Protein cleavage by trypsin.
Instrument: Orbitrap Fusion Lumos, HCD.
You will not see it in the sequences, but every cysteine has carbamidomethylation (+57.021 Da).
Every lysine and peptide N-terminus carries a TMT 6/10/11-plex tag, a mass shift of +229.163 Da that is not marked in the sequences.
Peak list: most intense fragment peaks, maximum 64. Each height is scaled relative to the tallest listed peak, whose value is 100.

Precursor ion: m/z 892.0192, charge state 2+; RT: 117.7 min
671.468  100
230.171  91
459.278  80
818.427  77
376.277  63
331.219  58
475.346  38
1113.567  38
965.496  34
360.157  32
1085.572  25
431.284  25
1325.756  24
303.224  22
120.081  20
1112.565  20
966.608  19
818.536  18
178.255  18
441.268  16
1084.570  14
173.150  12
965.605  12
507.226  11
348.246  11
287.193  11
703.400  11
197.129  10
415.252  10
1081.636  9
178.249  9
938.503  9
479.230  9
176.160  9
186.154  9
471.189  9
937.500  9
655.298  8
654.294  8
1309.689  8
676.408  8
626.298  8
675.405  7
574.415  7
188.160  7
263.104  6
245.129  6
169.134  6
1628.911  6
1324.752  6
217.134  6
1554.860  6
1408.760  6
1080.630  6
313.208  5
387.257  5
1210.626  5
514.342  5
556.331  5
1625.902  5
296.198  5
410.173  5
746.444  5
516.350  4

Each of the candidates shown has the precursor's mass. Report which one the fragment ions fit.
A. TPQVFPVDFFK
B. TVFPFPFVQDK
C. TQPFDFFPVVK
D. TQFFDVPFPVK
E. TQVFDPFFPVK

TQPFDFFPVVK (C). The number of matched b and y ions is 3 for A, 2 for B, 15 for C, 5 for D and 5 for E.

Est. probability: 0.99
Marked peaks: 376.277 -> y(1), 475.346 -> y(2), 574.415 -> y(3), 671.468 -> y(4), 818.536 -> y(5), 965.605 -> y(6), 1080.630 -> y(7), 1324.752 -> y(9), 331.219 -> b(1), 459.278 -> b(2), 556.331 -> b(3), 703.400 -> b(4), 818.427 -> b(5), 965.496 -> b(6), 1112.565 -> b(7), 441.268 -> b(2)-H2O, 303.224 -> a(1), 431.284 -> a(2), 675.405 -> a(4), 937.500 -> a(6), 1084.570 -> a(7), 169.134 -> internal PV-CO, 197.129 -> internal PV, 217.134 -> internal PF-CO, 245.129 -> internal PF, 263.104 -> internal FD, 296.198 -> internal PVV, 360.157 -> internal PFD, 410.173 -> internal FDF, 507.226 -> internal PFDF, 654.294 -> internal PFDFF, 120.081 -> immonium F, 230.171 -> intact tag, 938.503 -> a(6)+i